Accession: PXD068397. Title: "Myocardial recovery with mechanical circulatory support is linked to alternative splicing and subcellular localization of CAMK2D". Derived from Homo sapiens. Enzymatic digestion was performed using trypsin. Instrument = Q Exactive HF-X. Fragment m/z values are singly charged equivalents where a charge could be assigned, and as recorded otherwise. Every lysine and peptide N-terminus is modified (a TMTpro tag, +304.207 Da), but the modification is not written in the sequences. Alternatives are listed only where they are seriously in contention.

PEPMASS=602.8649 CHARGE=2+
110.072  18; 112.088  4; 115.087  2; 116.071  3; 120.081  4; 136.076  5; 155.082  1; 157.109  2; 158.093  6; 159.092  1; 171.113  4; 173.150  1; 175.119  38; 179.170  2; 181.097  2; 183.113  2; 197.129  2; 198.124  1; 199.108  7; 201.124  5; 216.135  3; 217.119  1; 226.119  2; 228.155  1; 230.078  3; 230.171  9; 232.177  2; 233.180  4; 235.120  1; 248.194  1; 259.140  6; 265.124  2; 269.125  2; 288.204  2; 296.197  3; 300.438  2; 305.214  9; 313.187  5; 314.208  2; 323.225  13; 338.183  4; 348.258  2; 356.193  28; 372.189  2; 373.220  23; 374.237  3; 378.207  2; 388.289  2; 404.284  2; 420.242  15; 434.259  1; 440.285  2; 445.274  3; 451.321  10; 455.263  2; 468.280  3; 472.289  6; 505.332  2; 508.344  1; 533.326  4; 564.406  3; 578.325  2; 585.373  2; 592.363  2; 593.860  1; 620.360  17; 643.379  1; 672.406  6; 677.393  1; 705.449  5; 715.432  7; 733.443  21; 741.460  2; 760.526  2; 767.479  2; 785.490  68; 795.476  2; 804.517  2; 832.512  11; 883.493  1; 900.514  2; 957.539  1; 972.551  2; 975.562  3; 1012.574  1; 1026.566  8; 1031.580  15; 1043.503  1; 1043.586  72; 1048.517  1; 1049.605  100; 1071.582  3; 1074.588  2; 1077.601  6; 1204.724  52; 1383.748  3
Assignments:
- 175.119: y1 +R
- 373.220: y3 +PT
- 472.289: y4 +V
- 585.373: y5 +L
- 672.406: y6 +S
- 785.490: y7 +I
- 420.242: b1 +D
- 533.326: b2 +I
- 620.360: b3 +S
- 733.443: b4 +L
- 832.512: b5 +V
- 157.109: y1-H2O
- 158.093: y1-NH3
- 259.140: y2-NH3
- 356.193: y3-NH3
- 455.263: y4-NH3
- 767.479: y7-H2O
- 715.432: b4-H2O
- 505.332: a2
- 592.363: a3
- 705.449: a4
- 804.517: a5
- 593.860: prec-H2O 2+
- 1204.724: prec
- 296.197: internal ISL-H2O
- 314.208: internal ISL
- 112.088: R-NH3 immonium
- 305.214: cleaved tag
Peptide matches:
1. DISLVPTR, very strong
Modified residues: only the fixed ones
Molecular formula: C47[13C]7H94N12[15N]2O16
Theoretical neutral mass: 1203.7148 Da
Intensity explained: 47%
Cleavages seen: 6 of 7
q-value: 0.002
Protein's organism: Homo sapiens
Stretches of unproven order: P6-T7